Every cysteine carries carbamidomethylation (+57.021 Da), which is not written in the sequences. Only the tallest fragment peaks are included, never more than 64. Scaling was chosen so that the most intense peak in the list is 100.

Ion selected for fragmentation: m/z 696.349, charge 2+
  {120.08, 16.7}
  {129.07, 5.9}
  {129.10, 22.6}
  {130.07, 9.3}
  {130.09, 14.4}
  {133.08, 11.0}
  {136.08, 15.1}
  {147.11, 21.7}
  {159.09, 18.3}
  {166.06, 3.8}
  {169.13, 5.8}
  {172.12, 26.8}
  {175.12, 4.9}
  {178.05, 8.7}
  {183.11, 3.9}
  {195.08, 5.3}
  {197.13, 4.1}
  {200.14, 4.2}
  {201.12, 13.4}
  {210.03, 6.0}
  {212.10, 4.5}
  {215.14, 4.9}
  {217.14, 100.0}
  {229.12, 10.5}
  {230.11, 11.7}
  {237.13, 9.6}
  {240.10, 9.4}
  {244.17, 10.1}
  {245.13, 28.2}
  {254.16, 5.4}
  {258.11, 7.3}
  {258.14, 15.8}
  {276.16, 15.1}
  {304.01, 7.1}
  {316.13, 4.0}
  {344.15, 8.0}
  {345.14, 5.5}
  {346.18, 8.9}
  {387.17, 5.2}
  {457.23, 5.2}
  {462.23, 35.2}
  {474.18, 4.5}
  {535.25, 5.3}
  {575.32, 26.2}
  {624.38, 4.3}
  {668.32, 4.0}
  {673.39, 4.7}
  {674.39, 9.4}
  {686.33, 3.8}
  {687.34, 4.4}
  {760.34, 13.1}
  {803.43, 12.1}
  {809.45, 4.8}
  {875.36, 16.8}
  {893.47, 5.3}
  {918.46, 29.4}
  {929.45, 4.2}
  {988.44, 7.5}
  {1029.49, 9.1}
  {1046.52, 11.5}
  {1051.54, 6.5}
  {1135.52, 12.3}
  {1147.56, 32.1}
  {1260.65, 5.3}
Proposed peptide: MLTQDEVLWEK [99%]
PTMs: none; Molecular formula: C62H98N14O20S; Calculated monoisotopic mass: 1390.6803 Da; Explained intensity: 64%; Bond coverage: 10 of 10; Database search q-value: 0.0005; Source protein: Major vault protein (MVP, Q14764); Protein positions: 407-417; Protein's organism: Homo sapiens; Peptide ends: one end was not made by the enzyme
Marked peaks: y1-H2O at 129.10; y1-NH3 at 130.09; y1 at 147.11; immonium W at 159.09; internal LT-H2O at 197.13; internal EV-CO at 201.12; internal TQ-H2O at 212.10; internal LT at 215.14; a2 at 217.14; internal EV at 229.12; internal TQ at 230.11; b2 at 245.13; y2-H2O at 258.14; y2 at 276.16; internal WE at 316.13; internal DEV at 344.15; internal TQD at 345.14; b3 at 346.18; internal DEVL at 457.23; y3 at 462.23; internal TQDE at 474.18; y4 at 575.32; y5 at 674.39; precursor-H2O^2 at 687.34; y6 at 803.43; y7 at 918.46; y8-NH3 at 1029.49; y8 at 1046.52; y9 at 1147.56; y10 at 1260.65

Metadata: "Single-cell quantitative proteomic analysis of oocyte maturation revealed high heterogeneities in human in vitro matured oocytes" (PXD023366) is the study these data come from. Origin (species): Homo sapiens. Single-cell label-free proteomics compared human oocytes at the germinal vesicle (immature) stage with metaphase II oocytes matured in vitro or in vivo, to describe protein changes during maturation and heterogeneity of in vitro matured oocytes. Several oocytes were often taken from the same donor. Experimental condition: material: oocyte (single cell); time: metaphase II; treatment: in vitro maturation. Proteins were cut into peptides with trypsin. Instrument = Q Exactive HF; fragmentation = HCD.